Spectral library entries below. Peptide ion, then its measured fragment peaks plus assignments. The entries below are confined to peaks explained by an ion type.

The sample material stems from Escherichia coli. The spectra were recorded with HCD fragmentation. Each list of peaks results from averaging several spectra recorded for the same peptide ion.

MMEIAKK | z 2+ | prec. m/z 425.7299
• MZ:102.056 height:108 ann:immonium E
• MZ:104.053 height:735 ann:immonium M
• MZ:129.103 height:1000 ann:y1-H2O
• MZ:130.087 height:194 ann:y1-NH3
• MZ:147.113 height:285 ann:y1
• MZ:235.094 height:458 ann:a2
• MZ:257.198 height:42 ann:y2-H2O
• MZ:263.089 height:144 ann:b2
• MZ:275.208 height:147 ann:y2
• MZ:346.245 height:164 ann:y3
• MZ:360.210 height:41 ann:y6++
• MZ:374.175 height:93 ann:int MEI
• MZ:392.132 height:76 ann:b3
• MZ:417.215 height:36 ann:precursor-NH3++
• MZ:445.212 height:55 ann:int MEIA
• MZ:459.329 height:149 ann:y4
• MZ:570.361 height:91 ann:y5-H2O
• MZ:588.372 height:357 ann:y5
• MZ:719.413 height:337 ann:y6
Posterior probability: 0.99

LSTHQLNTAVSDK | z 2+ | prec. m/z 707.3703
• MZ:101.072 height:87 ann:immonium Q
• MZ:110.072 height:760 ann:immonium H
• MZ:129.103 height:599 ann:y1-H2O
• MZ:130.087 height:279 ann:y1-NH3
• MZ:147.113 height:689 ann:y1
• MZ:173.129 height:146 ann:a2
• MZ:201.124 height:139 ann:b2
• MZ:239.114 height:234 ann:int TH
• MZ:244.131 height:114 ann:y2-H2O
• MZ:262.140 height:370 ann:y2
• MZ:266.125 height:324 ann:int HQ
• MZ:349.172 height:1000 ann:y3
• MZ:411.235 height:218 ann:a4
• MZ:421.220 height:132 ann:b4-H2O
• MZ:439.230 height:281 ann:b4
• MZ:519.275 height:164 ann:y5
• MZ:556.790 height:712 ann:y10++
• MZ:567.289 height:378 ann:b5
• MZ:607.312 height:307 ann:y11++
• MZ:650.827 height:295 ann:y12++
• MZ:680.373 height:183 ann:b6
• MZ:698.365 height:260 ann:precursor-H2O++
• MZ:698.861 height:316 ann:precursor-NH3++
• MZ:699.353 height:138 ann:precursor-NH3++ 13C
• MZ:734.368 height:304 ann:y7
• MZ:847.453 height:563 ann:y8
• MZ:948.487 height:147 ann:b9-H2O
• MZ:958.487 height:243 ann:y9-NH3
• MZ:966.494 height:230 ann:b9
• MZ:975.512 height:521 ann:y9
• MZ:1065.566 height:187 ann:b10
• MZ:1112.568 height:169 ann:y10
Posterior probability: 0.99

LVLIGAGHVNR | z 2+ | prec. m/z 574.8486
• MZ:110.071 height:107 ann:immonium H
• MZ:175.119 height:125 ann:y1
• MZ:185.165 height:499 ann:a2
• MZ:213.159 height:752 ann:b2
• MZ:289.162 height:56 ann:y2
• MZ:326.243 height:303 ann:b3
• MZ:355.688 height:132 ann:y7++
• MZ:388.229 height:50 ann:y3
• MZ:412.229 height:170 ann:y8++
• MZ:468.772 height:162 ann:y9++
• MZ:525.292 height:66 ann:y4
• MZ:582.315 height:159 ann:y5
• MZ:583.327 height:61 ann:y5 13C
• MZ:653.347 height:131 ann:y6
• MZ:693.344 height:61 ann:y7-NH3
• MZ:710.368 height:1000 ann:y7
• MZ:823.453 height:459 ann:y8
• MZ:936.537 height:457 ann:y9
Posterior probability: 0.99